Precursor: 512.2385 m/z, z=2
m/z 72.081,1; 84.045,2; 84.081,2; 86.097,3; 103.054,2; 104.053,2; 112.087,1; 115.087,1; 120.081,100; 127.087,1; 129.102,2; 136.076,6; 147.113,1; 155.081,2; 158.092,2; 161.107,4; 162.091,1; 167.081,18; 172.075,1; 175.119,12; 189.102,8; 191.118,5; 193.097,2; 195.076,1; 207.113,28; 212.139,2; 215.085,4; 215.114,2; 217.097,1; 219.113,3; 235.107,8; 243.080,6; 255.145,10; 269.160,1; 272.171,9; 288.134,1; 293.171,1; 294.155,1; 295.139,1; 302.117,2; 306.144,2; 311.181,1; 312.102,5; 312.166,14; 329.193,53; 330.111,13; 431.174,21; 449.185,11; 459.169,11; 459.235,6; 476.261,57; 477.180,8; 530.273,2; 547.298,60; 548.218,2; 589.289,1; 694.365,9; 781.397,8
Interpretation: FDTAWMPR, 90%
Mods: none; Chemical formula: C47H66N12O12S; Matched intensity: 26%; Cleavages seen: 3 of 7; Stretches of unproven order: F1-A4, W5-M6
Annotation:
m/z 72.081,1 ?; 84.045,2 ?; 84.081,2 ?; 86.097,3 ?; 103.054,2 ?; 104.053,2 imm(M); 112.087,1 imm(R-NH3); 115.087,1 ?; 120.081,100 imm(F); 127.087,1 ?; 129.102,2 ?; 136.076,6 ?; 147.113,1 ?; 155.081,2 ?; 158.092,2 y1-NH3; 161.107,4 ?; 162.091,1 ?; 167.081,18 ?; 172.075,1 ?; 175.119,12 y1; 189.102,8 ?; 191.118,5 ?; 193.097,2 ?; 195.076,1 ?; 207.113,28 ?; 212.139,2 ?; 215.085,4 ?; 215.114,2 ?; 217.097,1 ?; 219.113,3 ?; 235.107,8 a2; 243.080,6 ?; 255.145,10 y2-NH3; 269.160,1 ?; 272.171,9 y2; 288.134,1 ?; 293.171,1 ?; 294.155,1 ?; 295.139,1 ?; 302.117,2 ?; 306.144,2 ?; 311.181,1 ?; 312.102,5 ?; 312.166,14 ?; 329.193,53 ?; 330.111,13 ?; 431.174,21 ?; 449.185,11 ?; 459.169,11 ?; 459.235,6 ?; 476.261,57 ?; 477.180,8 ?; 530.273,2 ?; 547.298,60 ?; 548.218,2 ?; 589.289,1 y4; 694.365,9 ?; 781.397,8 ?

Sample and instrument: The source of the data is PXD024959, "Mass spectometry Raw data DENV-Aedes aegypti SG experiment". Species listed for the study: Aedes aegypti and Dengue virus. Proteolysis: trypsin.